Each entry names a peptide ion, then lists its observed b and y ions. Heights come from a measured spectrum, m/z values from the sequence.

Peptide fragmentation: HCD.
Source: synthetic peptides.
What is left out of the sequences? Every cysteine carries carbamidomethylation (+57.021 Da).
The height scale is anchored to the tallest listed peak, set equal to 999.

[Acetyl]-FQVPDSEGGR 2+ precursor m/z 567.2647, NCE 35
175.12 70 y1
289.16 80 y3
318.14 500 b2
359.16 110 y7++
417.21 20 b3
418.20 10 y4
505.24 310 y5
620.26 70 y6
717.32 999 y7
816.38 120 y8

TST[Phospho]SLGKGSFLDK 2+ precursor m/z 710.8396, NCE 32
147.11 320 y1
189.09 140 b2
262.14 440 y2
370.10 70 b3
375.22 140 y3
426.23 80 y8++
457.13 70 b4
482.78 100 y9++
522.29 110 y4
526.29 360 y10++
609.32 100 y5
666.35 569 y6
794.44 170 y7
851.46 999 y8
964.55 330 y9
1051.58 470 y10
1274.57 70 b12

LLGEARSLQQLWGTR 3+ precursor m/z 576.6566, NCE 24
227.18 110 b2
333.19 20 y3
484.78 10 b9++
519.27 60 y4
548.81 40 b10++
605.35 20 b11++
632.35 20 y5
658.37 60 y11++
722.89 30 y12++
751.40 999 y13++
760.41 30 y6
807.94 130 y14++